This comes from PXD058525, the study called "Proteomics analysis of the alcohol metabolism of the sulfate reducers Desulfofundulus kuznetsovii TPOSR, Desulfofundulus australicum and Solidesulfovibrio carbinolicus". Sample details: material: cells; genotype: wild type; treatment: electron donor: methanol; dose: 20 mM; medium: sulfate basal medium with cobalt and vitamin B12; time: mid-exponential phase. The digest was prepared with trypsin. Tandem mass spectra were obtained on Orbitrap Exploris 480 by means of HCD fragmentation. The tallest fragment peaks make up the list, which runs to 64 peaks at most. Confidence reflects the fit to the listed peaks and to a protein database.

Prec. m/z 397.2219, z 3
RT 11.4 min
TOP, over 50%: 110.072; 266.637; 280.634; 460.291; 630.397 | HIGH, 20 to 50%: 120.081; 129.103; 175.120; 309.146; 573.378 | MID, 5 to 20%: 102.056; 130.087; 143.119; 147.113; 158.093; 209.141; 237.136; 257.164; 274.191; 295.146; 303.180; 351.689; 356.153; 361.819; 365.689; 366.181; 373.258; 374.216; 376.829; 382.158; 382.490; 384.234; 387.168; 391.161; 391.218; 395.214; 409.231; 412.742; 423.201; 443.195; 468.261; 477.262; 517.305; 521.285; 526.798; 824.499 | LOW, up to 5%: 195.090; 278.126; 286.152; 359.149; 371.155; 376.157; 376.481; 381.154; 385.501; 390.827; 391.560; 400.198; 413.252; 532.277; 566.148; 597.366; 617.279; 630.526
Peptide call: HVEGHGLSVVR [0.99]
Modified residues: none | Elemental formula: C51H84N18O15 | Precursor mass error: +6.3 ppm | Explained intensity: 59% | Cleavages seen: 10 of 10 | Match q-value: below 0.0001 | Source protein: Methionine aminopeptidase (map, A0A4V0YR36) | Position in protein: 158-168 | Neutral mass: 1188.644 Da
Interpreted peaks:
  102.056 E immonium
  110.072 H immonium
  158.093 y1-NH3
  175.120 y1
  195.090 int. GH
  209.141 a2
  237.136 b2
  257.164 y2-NH3
  274.191 y2
  280.634 b5++
  309.146 b6++
  365.689 b7++
  366.181 b3
  373.258 y3
  381.154 int. EGHG
  384.234 y7++
  391.218 precursor-H2O+++
  400.198 b8-H2O++
  412.742 y8++
  423.201 b4
  460.291 y4
  468.261 y9-H2O++
  477.262 y9++
  526.798 y10++
  573.378 y5
  617.279 b6
  630.397 y6